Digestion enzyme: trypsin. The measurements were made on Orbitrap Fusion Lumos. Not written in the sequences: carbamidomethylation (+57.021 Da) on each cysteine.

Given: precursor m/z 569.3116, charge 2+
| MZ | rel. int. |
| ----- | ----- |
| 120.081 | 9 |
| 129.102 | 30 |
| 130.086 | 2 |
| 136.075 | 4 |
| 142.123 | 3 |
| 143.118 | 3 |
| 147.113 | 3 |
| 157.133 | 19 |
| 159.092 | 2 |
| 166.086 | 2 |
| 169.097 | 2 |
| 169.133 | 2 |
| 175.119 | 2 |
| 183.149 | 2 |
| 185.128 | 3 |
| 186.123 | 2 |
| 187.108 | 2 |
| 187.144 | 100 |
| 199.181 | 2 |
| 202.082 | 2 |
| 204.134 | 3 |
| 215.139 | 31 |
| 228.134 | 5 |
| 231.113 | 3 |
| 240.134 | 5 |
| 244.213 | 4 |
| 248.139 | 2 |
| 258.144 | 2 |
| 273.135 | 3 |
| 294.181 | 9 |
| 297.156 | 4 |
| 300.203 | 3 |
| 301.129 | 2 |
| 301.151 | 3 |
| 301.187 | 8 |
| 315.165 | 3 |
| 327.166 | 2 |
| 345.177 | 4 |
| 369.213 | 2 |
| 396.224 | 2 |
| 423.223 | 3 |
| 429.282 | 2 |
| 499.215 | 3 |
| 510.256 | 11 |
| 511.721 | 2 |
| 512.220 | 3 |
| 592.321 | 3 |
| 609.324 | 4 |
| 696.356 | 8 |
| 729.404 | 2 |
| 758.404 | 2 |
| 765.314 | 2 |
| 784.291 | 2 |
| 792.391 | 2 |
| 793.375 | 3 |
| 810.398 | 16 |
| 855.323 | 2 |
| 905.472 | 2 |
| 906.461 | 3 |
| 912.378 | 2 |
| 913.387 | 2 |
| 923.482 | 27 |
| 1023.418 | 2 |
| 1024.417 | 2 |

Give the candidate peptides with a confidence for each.
TIINSVSEKF
Probability correct: 99%

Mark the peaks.
  120.081 immonium F
  166.086 y_1
  169.097 SV-H2O internal
  187.108 SV internal
  187.144 a_2
  202.082 NS internal
  215.139 b_2
  228.134 IN internal
  240.134 EK-H2O internal
  258.144 EK internal
  294.181 y_2
  297.156 INS-H2O internal
  301.151 NSV internal
  315.165 INS internal
  327.166 SEK-H2O internal
  345.177 SEK internal
  423.223 y_3
  510.256 y_4
  609.324 y_5
  696.356 y_6
  792.391 y_7-H2O
  793.375 y_7-NH3
  810.398 y_7
  905.472 y_8-H2O
  906.461 y_8-NH3
  923.482 y_8